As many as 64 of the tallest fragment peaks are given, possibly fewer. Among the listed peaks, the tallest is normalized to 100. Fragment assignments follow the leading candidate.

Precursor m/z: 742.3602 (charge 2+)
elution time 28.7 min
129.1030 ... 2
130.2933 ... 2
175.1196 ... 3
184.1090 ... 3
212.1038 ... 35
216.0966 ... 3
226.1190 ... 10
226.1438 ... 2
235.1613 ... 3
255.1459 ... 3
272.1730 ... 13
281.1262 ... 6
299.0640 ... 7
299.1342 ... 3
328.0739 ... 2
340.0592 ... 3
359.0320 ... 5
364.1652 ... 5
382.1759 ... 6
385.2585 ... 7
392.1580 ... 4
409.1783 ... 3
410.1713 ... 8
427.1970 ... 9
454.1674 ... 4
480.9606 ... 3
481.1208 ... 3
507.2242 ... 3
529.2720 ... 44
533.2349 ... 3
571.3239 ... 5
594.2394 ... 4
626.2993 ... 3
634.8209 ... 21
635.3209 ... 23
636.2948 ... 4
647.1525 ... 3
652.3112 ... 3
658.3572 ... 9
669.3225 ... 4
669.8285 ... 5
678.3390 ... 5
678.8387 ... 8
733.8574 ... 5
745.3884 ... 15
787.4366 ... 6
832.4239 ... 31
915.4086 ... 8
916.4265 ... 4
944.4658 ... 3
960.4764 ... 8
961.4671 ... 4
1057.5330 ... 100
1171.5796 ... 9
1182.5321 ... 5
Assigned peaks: 175.1196 is y1 +R, 272.1730 is y2 +P, 385.2585 is y3 +L, 571.3239 is y5 +GE, 658.3572 is y6 +S, 745.3884 is y7 +S, 832.4239 is y8 +S, 960.4764 is y9 +Q, 1057.5330 is y10 +P, 529.2720 is y10++, 1171.5796 is y11 +N, 634.8209 is y12++ +P, 678.3390 is y13++ +S, 216.0966 is b3 +AGS, 427.1970 is b5 +PN, 652.3112 is b7 +PQ, 255.1459 is y2-NH3, 626.2993 is y12-NH3++, 669.3225 is y13-H2O++, 669.8285 is y13-NH3++, 410.1713 is b5-NH3, 507.2242 is b6-NH3, 733.8574 is parent-NH3++, 184.1090 is int PN-CO, 212.1038 is int PN, 226.1190 is int PQ, 635.3209 is y12++ isotope, 678.8387 is y13++ isotope
Sequence: AGSPNPQSSSGELPR
Confidence: confident, 99%
Other possibilities: none close
Molecular formula: C60H98N20O24
Calculated monoisotopic mass: 1482.7063 Da
Explained intensity: 78%
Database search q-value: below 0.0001
Organism: Mus musculus
Measured neutral mass: 1482.706 Da
Residues whose order the peaks leave open: A1-G2, G11-E12

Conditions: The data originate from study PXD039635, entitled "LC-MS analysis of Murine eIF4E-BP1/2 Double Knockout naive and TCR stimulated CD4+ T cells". Organism: Mus musculus. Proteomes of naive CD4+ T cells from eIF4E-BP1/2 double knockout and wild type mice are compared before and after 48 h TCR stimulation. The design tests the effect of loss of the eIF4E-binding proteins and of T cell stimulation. Sorted naive CD4+ T cells lysed in RIPA, run into a stacking gel band, reduced, alkylated, trypsin digested; nanoLC (C18, 3 h gradient) on Orbitrap Fusion, HCD. The sample: material: CD4+ T cells. Protease used: trypsin. Instrument = Orbitrap Fusion.